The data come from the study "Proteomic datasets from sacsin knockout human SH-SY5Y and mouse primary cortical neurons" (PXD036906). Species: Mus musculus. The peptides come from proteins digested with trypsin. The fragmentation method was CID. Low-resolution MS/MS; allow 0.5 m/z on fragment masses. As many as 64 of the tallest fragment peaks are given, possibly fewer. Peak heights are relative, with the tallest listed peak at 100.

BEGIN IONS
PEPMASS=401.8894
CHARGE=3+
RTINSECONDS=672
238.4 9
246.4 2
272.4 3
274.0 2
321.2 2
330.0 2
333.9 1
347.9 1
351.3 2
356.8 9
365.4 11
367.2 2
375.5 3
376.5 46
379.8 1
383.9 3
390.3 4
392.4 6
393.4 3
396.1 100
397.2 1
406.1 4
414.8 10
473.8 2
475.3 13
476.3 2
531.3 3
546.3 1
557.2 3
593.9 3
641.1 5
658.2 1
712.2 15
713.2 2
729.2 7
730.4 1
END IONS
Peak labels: 238.4 y2^2+ | 365.4 b6^2+ | 376.5 y1 | 414.8 b7^2+ | 475.3 y2 | 476.3 y2 13C | 712.2 b6-17 | 713.2 b6-17 13C | 729.2 b6 | 730.4 b6 13C
Top candidate: QERDEAVK(+229.16) (98%)
Modifications: a TMT 6/10/11-plex tag on K8
Calculated mass: 1202.6458 Da
Precursor error: +0.5 ppm
Intensity explained: 40%
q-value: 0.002
From protein: Shootin-1 (Shtn1, Q8K2Q9)
Protein positions: 43-50
Taxon: Mus musculus
Order not fixed by the main ion series: Q1-A6